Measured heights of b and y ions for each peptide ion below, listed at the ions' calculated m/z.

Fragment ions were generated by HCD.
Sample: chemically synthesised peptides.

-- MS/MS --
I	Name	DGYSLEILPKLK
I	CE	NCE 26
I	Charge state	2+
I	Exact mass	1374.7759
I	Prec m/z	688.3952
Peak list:
147.113  13 <y1>
173.056  3 <b2>
260.197  10 <y2>
336.119  34 <b3>
388.292  5 <y3>
420.781  2 <y7^2>
423.151  27 <b4>
477.323  5 <y8^2>
485.345  100 <y4>
520.839  31 <y9^2>
536.235  9 <b5>
598.429  47 <y5>
602.371  19 <y10^2>
630.882  24 <y11^2>
665.278  23 <b6>
711.513  51 <y6>
778.362  20 <b7>
840.555  77 <y7>
891.446  12 <b8>
953.639  39 <y8>
1040.671  56 <y9>
1229.678  6 <b11>

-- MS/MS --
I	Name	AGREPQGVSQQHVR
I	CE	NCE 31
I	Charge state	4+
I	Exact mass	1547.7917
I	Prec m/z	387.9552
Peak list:
129.066  9 <b2>
175.119  55 <y1>
206.127  8 <y3^2>
207.608  13 <b4^2>
256.135  19 <b5^2>
270.156  2 <y4^2>
274.187  46 <y2>
285.167  26 <b3>
320.164  7 <b6^2>
334.185  7 <y5^2>
348.675  3 <b7^2>
377.701  100 <y6^2>
379.204  5 <y10^3>
398.209  3 <b8^2>
411.246  82 <y3>
414.210  79 <b4>
427.236  12 <y7^2>
441.725  2 <b9^2>
455.746  39 <y8^2>
474.252  2 <y12^3>
493.259  16 <y13^3>
511.262  48 <b5>
539.305  81 <y4>
639.321  5 <b6>
667.363  30 <y5>
696.342  12 <b7>
739.385  2 <y13^2>
754.395  87 <y6>
853.464  2 <y7>
910.485  5 <y8>

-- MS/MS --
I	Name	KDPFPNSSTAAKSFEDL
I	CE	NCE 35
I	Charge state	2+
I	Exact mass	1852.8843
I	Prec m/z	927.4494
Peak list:
132.102  16 <y1>
244.129  100 <b2>
247.129  27 <y2>
341.182  25 <b3>
376.171  9 <y3>
488.250  82 <b4>
523.240  11 <y4>
666.333  15 <b13^2>
683.828  31 <y13^2>
699.346  7 <b6>
738.367  56 <y6>
786.378  9 <b7>
805.888  9 <y15^2>
809.404  31 <y7>
861.902  11 <b16^2>
873.410  20 <b8>
880.441  29 <y8>
974.458  11 <b9>
981.489  16 <y9>
1045.495  16 <b10>
1068.521  13 <y10>
1116.532  36 <b11>
1155.553  15 <y11>
1244.627  9 <b12>
1269.596  13 <y12>
1366.649  93 <y13>

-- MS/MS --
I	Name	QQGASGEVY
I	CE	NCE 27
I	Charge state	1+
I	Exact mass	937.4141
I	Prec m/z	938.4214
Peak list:
182.081  9 <y1>
257.124  43 <b2>
281.150  24 <y2>
314.146  28 <b3>
385.183  50 <b4>
472.215  39 <b5>
529.237  15 <b6>
658.279  85 <b7>
682.304  43 <y7>
757.348  100 <b8>

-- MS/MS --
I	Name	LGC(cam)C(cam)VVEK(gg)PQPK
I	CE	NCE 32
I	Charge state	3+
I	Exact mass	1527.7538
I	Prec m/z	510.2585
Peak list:
147.113  8 <y1>
171.113  9 <b2>
235.142  6 <y4^2>
244.166  72 <y2>
331.143  10 <b3>
356.211  6 <y5^2>
372.224  1 <y3>
420.732  2 <y6^2>
469.277  100 <y4>
491.174  13 <b4>
579.276  4 <b9^2>
590.242  19 <b5>
599.816  7 <y9^2>
643.305  2 <b10^2>
679.831  7 <y10^2>
689.311  6 <b6>
708.342  7 <y11^2>
711.415  28 <y5>
818.354  3 <b7>
840.457  40 <y6>
939.526  37 <y7>
1038.594  12 <y8>
1060.491  2 <b8>
1198.625  7 <y9>

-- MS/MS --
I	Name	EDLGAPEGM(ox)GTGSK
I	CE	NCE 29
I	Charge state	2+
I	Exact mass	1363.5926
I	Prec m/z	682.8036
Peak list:
245.077  18 <b2>
291.166  2 <y3>
358.161  3 <b3>
415.182  6 <b4>
440.197  31 <y9^2>
449.235  3 <y5>
475.716  4 <y10^2>
486.219  12 <b5>
560.769  3 <y12^2>
653.292  8 <y7>
782.335  4 <y8>
879.388  100 <y9>
950.425  7 <y10>
1007.446  18 <y11>
1120.530  2 <y12>

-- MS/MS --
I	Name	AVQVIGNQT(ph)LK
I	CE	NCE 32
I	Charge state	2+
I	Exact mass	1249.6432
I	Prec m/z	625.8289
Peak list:
147.113  24 <y1>
171.113  28 <b2>
260.197  15 <y2>
299.171  100 <b3>
398.240  31 <b4>
540.776  5 <y9^2>
569.269  9 <y4>
683.312  11 <y5>
740.334  85 <y6>
853.418  68 <y7>
952.486  43 <y8>

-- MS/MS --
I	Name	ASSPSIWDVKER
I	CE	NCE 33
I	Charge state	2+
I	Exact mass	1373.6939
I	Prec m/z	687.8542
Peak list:
159.076  5 <b2>
175.119  13 <y1>
304.162  8 <y2>
416.719  5 <y6^2>
430.193  2 <b5>
432.257  11 <y3>
473.261  10 <y7^2>
516.777  9 <y8^2>
531.325  31 <y4>
565.304  78 <y9^2>
608.820  24 <y10^2>
646.352  36 <y5>
652.336  4 <y11^2>
832.431  100 <y6>
945.515  28 <y7>
1032.547  36 <y8>
1129.600  39 <y9>
1216.632  7 <y10>

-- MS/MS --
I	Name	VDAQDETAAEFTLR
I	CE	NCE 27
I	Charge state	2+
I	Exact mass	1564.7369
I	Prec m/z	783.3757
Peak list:
175.119  10 <y1>
215.103  30 <b2>
286.140  18 <b3>
288.203  9 <y2>
389.251  18 <y3>
414.198  15 <b4>
529.225  15 <b5>
536.319  31 <y4>
640.810  9 <y11^2>
658.268  7 <b6>
665.362  39 <y5>
676.328  12 <y12^2>
736.399  64 <y6>
759.316  6 <b7>
807.436  62 <y7>
830.353  6 <b8>
901.390  3 <b9>
908.484  81 <y8>
1037.526  50 <y9>
1152.553  100 <y10>
1280.612  15 <y11>
1351.649  8 <y12>

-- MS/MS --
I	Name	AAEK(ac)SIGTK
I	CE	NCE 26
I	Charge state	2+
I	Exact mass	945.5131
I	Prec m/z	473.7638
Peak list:
143.081  55 <b2>
147.113  9 <y1>
248.160  6 <y2>
272.124  8 <b3>
305.182  39 <y3>
338.205  4 <y6^2>
402.727  35 <y7^2>
418.266  15 <y4>
438.245  56 <y8^2>
442.230  8 <b4>
505.298  56 <y5>
529.262  3 <b5>
675.404  58 <y6>
699.367  1 <b7>
804.446  100 <y7>
875.483  14 <y8>

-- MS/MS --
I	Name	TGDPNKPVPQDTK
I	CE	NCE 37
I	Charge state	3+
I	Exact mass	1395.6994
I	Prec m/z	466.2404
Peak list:
147.113  10 <y1>
159.076  26 <b2>
248.160  34 <y2>
274.103  17 <b3>
294.653  4 <y5^2>
355.677  2 <b7^2>
363.187  15 <y3>
371.156  1 <b4>
456.761  1 <y8^2>
485.199  2 <b5>
491.246  5 <y4>
562.309  4 <y10^2>
588.299  100 <y5>
613.294  3 <b6>
687.367  5 <y6>
710.347  1 <b7>
784.420  27 <y7>
912.515  4 <y8>
1026.558  2 <y9>

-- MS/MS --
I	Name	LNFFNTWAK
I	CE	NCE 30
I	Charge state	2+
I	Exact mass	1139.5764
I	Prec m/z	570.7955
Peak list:
147.113  9 <y1>
218.150  12 <y2>
228.134  70 <b2>
375.203  10 <b3>
404.229  16 <y3>
457.232  4 <y7^2>
505.277  16 <y4>
619.320  52 <y5>
766.388  60 <y6>
913.457  100 <y7>
923.441  4 <b7>
1027.500  39 <y8>

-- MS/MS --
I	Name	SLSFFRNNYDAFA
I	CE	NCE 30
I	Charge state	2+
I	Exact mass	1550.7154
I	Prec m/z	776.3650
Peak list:
201.123  50 <b2>
237.123  100 <y2>
288.155  18 <b3>
308.160  6 <y3>
423.187  1 <y4>
435.224  3 <b4>
483.743  2 <b8^2>
565.275  6 <b9^2>
582.292  2 <b5>
622.788  20 <b10^2>
658.307  8 <b11^2>
738.393  8 <b6>
852.436  5 <b7>
966.479  14 <b8>
970.438  8 <y8>
1117.506  11 <y9>
1129.542  13 <b9>
1244.569  86 <b10>
1264.575  8 <y10>
1315.607  95 <b11>
1351.607  18 <y11>